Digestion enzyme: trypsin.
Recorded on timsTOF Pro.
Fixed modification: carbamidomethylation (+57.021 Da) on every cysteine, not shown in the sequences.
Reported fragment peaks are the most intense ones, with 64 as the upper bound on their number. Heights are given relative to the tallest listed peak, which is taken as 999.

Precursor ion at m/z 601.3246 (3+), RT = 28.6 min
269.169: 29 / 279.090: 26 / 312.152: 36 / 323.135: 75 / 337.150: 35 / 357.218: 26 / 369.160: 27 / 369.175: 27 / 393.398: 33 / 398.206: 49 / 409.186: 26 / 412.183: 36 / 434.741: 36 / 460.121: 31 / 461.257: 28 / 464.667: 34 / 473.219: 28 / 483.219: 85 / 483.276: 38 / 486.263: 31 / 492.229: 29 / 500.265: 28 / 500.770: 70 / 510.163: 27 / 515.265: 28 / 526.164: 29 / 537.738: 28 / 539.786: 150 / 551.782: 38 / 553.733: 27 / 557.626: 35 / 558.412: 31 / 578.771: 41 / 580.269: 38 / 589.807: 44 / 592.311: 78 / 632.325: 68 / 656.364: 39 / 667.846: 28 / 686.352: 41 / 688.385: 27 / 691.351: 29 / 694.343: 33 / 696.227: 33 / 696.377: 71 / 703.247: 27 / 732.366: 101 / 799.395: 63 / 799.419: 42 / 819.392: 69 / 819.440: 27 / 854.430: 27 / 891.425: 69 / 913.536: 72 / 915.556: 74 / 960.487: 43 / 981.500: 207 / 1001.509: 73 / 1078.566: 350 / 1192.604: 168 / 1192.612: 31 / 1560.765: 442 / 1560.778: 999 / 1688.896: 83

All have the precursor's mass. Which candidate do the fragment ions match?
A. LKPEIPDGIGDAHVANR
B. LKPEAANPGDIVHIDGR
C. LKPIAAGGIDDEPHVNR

LKPEAANPGDIVHIDGR, listed as B. Matched b and y fragment ions: 4 for A, 9 for B and 3 for C.

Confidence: 99%
What each peak is: int(PEAA) 369.18, int(PEAAN) 483.22, y10^2 539.79, int(PEAANP) 580.27, y12^2 632.33, y13^2 667.85, y6 696.38, y14^2 732.37, y9 981.50, y10 1078.57, y11 1192.60, y15 1560.78